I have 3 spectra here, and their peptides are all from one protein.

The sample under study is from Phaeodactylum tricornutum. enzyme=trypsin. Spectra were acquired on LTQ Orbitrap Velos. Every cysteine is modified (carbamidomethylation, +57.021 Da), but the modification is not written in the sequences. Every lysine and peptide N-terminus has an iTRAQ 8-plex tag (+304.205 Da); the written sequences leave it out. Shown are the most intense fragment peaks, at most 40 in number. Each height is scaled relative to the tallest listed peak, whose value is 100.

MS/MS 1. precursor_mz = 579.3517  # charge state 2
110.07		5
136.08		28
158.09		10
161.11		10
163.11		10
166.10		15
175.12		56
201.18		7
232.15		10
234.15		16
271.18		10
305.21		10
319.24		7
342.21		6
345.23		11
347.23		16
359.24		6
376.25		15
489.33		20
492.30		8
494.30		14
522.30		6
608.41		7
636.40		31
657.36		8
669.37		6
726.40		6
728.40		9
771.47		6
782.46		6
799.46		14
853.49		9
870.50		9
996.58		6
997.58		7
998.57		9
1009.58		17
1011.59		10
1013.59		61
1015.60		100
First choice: ALFYALR
Match probability: 99%
Fragment annotation:
y1 +R: 175.12
y3 +AL: 359.24
y4 +Y: 522.30
y5 +F: 669.37
y6 +L: 782.46
b1 +A: 376.25
b2 +L: 489.33
b3 +F: 636.40
b4 +Y: 799.46
b5 +A: 870.50
y1-NH3: 158.09
y2-NH3: 271.18
y3-NH3: 342.21
a3: 608.41
a4: 771.47
immonium Y: 136.08
whole tag: 305.21

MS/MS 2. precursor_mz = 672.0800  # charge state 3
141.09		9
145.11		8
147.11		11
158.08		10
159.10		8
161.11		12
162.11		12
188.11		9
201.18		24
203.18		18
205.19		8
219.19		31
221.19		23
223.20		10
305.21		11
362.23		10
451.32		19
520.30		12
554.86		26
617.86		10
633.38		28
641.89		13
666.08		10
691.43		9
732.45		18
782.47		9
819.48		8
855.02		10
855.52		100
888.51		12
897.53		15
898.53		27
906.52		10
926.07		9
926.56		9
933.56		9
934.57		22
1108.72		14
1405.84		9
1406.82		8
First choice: GTGLVSSPAGKK
Match probability: 99%
Fragment annotation:
y1 +K: 451.32
y5: 1108.72
y5++: 554.86
y7++ +SS: 641.89
y8++ +V: 691.43
b1 +G: 362.23
b3 +TG: 520.30
b4 +L: 633.38
b5 +V: 732.45
b6 +S: 819.48
b7 +S: 906.52
b11++: 782.47
b7-H2O: 888.51
precursor-H2O+++: 666.08
whole tag: 305.21

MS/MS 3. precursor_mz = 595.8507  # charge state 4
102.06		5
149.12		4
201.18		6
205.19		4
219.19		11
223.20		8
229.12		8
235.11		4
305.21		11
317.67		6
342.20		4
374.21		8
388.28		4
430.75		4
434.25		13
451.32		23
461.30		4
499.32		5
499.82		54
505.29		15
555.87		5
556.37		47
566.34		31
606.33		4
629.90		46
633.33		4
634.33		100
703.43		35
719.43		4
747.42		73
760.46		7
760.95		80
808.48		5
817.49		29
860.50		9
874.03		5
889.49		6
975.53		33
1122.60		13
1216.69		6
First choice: EAEIIDFFLKDK
Match probability: 99%
Fragment annotation:
y1 +K: 451.32
y2 +D: 566.34
y3++ +K: 499.82
y4++ +L: 556.37
y5++ +F: 629.90
y6++ +F: 703.43
y7++ +D: 760.95
y8++ +I: 817.49
y9++ +I: 874.03
b1 +E: 434.25
b2 +A: 505.29
b3 +E: 634.33
b4 +I: 747.42
b5 +I: 860.50
b6 +D: 975.53
b7 +F: 1122.60
y8-H2O++: 808.48
a3: 606.33
int(ID): 229.12
int(IID): 342.20
immonium E: 102.06
whole tag: 305.21

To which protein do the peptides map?
Small ribosomal subunit protein uS5 (PTTT1_LOCUS50395, A0A8J9TYP1).

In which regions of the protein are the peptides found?
EAEIIDFFLKDK (75-86), GTGLVSSPAGKK (186-197), ALFYALR (224-230).

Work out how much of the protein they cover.
Residues covered: 31; residues in the protein: 264; coverage: 12%.